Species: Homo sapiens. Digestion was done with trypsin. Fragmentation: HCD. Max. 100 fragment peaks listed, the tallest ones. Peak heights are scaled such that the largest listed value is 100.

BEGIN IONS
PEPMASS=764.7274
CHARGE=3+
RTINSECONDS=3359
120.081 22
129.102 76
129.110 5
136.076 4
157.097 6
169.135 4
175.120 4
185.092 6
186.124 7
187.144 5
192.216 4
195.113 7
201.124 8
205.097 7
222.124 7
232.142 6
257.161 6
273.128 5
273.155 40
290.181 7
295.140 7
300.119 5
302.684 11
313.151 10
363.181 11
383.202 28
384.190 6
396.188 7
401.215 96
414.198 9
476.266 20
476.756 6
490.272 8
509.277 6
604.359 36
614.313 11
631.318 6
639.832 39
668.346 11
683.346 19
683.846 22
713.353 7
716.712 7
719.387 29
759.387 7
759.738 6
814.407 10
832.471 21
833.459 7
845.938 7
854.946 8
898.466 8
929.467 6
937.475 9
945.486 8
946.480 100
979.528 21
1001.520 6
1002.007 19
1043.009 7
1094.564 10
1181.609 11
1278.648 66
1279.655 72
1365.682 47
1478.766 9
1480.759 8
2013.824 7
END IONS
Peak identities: Imm-F 120.081, internal-PS-CO 157.097, y1 175.120, internal-PS 185.092, internal-GK 186.124, internal-LS 201.124, y2 232.142, internal-KQ 257.161, b3 273.155, internal-QPS-H2O 295.140, internal-PSD 300.119, y5^2 302.684, internal-QPS 313.151, y3 363.181, b4-H2O 383.202, b4-NH3 384.190, b4 401.215, internal-PSQT 414.198, y4 476.266, y8^2 490.272, y5 604.359, internal-PSQTLS 614.313, y11-NH3^2 631.318, y11^2 639.832, y12^2 683.346, y12^2 13C 683.846, b7 713.353, y19^3 716.712, y6 719.387, b8 814.407, y7 832.471, y15-NH3^2 845.938, y17-H2O^2 937.475, y17^2 946.480, y8 979.528, y18-H2O^2 1001.520, y18-NH3^2 1002.007, y9 1094.564, y10 1181.609, y11 1278.648, y11 13C 1279.655, y12 1365.682, y13 1478.766
Rank 1: SGKQPSQTLSPSDFLDKLMGR
Estimated probability: 99%
Modified residues: none; Mass error: +1.0 ppm; Share of listed intensity explained: 80%; Bond coverage: 17 of 20; Species: Homo sapiens; Order not fixed by the main ion series: S1-G2, P5-Q7